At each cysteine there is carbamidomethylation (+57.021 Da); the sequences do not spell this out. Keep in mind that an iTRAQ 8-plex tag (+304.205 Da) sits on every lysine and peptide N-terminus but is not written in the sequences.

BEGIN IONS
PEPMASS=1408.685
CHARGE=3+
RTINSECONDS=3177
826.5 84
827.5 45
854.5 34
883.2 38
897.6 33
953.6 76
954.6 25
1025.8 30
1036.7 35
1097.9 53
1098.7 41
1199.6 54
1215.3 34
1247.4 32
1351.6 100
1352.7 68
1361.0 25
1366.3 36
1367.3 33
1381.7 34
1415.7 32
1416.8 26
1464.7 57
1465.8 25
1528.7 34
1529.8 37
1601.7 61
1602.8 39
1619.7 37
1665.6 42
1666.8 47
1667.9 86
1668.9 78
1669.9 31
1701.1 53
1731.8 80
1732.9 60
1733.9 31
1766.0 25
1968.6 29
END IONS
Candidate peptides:
1. NANSYVM[Oxidation]VGTFNLPSDGSAVDVHINM[Oxidation]EQAPIQSEPR [very likely]
Modifications: oxidation on M7 and oxidation on M26
Molecular formula: C173[13C]7H283N50[15N]O62S2
Bond coverage: 12 of 35
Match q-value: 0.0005
Neutral mass: 4223.033 Da
Fragment ions: y7 = 826.5, y7 iso1 = 827.5, b5 = 854.5, y15++ = 883.2, y8 = 897.6, b6 = 953.6, b6 iso1 = 954.6, y18++ or y9 = 1025.8, y20++ = 1097.9, b8 = 1199.6, y23++ = 1247.4, y25++ = 1361.0, y12 = 1415.7, y12 iso1 = 1416.8, y13 = 1528.7, y13 iso1 = 1529.8, y14 = 1665.6, y14 iso1 = 1666.8, b13 = 1731.8, b13 iso1 = 1732.9

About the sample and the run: The analysed material came from Rattus rattus. Conditions of this sample: material: INS-1E insulinoma cells; strain: INS-1E. Proteolysis: trypsin. MS/MS on LTQ Orbitrap Velos, fragmentation by CID. MS2 resolution: low (0.5 m/z tolerance).